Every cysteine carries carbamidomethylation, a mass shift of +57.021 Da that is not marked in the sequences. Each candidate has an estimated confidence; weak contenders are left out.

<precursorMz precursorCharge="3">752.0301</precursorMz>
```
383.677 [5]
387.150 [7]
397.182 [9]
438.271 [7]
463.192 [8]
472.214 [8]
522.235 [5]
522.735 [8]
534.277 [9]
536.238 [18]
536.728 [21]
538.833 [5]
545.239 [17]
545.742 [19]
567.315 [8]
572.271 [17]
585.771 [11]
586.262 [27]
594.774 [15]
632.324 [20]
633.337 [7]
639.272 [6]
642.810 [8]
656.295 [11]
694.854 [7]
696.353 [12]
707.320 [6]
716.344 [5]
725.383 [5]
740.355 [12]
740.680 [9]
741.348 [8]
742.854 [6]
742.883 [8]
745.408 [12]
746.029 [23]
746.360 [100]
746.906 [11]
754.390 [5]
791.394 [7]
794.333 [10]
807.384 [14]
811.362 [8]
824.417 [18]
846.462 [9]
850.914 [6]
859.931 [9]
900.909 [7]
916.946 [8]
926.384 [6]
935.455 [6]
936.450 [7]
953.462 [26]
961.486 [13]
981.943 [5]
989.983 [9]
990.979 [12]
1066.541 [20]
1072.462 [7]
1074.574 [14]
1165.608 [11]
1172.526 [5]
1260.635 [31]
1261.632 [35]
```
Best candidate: QFFNHHMFVLEQEEYKK, 99%
PTMs: none; Matched intensity: 56%; Backbone bonds with an ion: 9 of 16; Precursor neutral mass: 2253.068 Da; Order not shown by the fragments: Q1-F2, F3-H6, M7-F8, Y15-K17
Peak assignments:
- 438.271: y3
- 567.315: y4
- 696.353: y5
- 824.417: y6
- 953.462: y7
- 1066.541: y8
- 1165.608: y9
- 989.983: y15++
- 811.362: b6
- 545.239: b8++
- 594.774: b9++
- 807.384: y6-NH3
- 935.455: y7-H2O
- 850.914: y13-NH3++
- 656.295: b5-H2O
- 794.333: b6-NH3
- 397.182: b6-H2O++
- 463.192: b7-NH3++
- 536.238: b8-H2O++
- 536.728: b8-NH3++
- 585.771: b9-H2O++
- 586.262: b9-NH3++
- 642.810: b10-NH3++
- 707.320: b11-NH3++
- 746.029: precursor-H2O+++
- 746.360: precursor-NH3+++
- 387.150: internal EQE
- 545.742: b8++ isotope

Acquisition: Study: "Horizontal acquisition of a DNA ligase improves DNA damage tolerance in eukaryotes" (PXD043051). Sample origin: Adineta vaga. The digestion used trypsin. What were the spectra measured on? timsTOF Pro.